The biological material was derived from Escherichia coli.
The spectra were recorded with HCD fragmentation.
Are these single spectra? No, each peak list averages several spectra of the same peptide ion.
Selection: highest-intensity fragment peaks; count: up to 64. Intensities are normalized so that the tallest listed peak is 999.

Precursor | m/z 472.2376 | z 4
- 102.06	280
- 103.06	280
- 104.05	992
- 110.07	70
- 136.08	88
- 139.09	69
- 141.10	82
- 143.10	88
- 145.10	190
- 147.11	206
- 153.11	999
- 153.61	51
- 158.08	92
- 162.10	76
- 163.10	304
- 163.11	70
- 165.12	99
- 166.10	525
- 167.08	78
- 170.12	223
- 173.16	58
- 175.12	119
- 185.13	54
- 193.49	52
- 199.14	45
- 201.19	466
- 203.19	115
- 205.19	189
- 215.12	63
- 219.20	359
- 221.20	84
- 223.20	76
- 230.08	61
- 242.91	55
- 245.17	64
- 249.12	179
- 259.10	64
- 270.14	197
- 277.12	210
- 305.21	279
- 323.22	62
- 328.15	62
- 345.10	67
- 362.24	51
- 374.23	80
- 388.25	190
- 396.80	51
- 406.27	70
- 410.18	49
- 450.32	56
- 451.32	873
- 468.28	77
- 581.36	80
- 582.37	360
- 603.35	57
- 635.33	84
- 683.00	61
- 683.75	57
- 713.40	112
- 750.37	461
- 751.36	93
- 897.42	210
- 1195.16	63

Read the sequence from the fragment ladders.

A precursor at m/z 472.2376 with charge 4+ means a neutral mass of 1884.921 Da.

y-ion series, C-terminus onward, starting at 19.018 (water plus a proton):
y1 451.32: +432.30 = K(+304.21)
y2 582.37: +131.05 = M
y3 713.40: +131.03 = M
Step from the last y ion to MH+: 1172.53 = a gap of unknown composition

b ions read from the N-terminal end; the starting point is a proton (1.007):
b1 406.27: +405.26 = T with the terminal +304.21
b3 635.33: +229.06 = perhaps D + N (order unknown)
b4 750.37: +115.04 = D
b5 897.42: +147.05 = F

Across the two ladders, b 897.42 to the complement of y 713.40: 276.12 = perhaps E + F (order unknown)

These singly charged ions give only part of the sequence: (+304.21)-T<229.06>DF<276.12>MMK(+304.21).

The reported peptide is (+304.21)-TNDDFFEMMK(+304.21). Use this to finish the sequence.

229.06: ND, 229.070 by calculation
276.12: FE, 276.111 by calculation
Its calculated mass is 1884.921 Da, and the precursor gives 1884.921.

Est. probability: 0.99
Fragment matches:
| m/z | ion |
|---|---|
| 104.05 | imm. M |
| 451.32 | y1 |
| 750.37 | b4 |
| 582.37 | y2 |
| 102.06 | imm. E |
| 305.21 | tag ion |
| 897.42 | b5 |
| 713.40 | y3 |
| 751.36 | b4 isotope |
| 635.33 | b3 |
| 406.27 | b1 |
| 345.10 | internal NDD |
| 410.18 | internal DFF |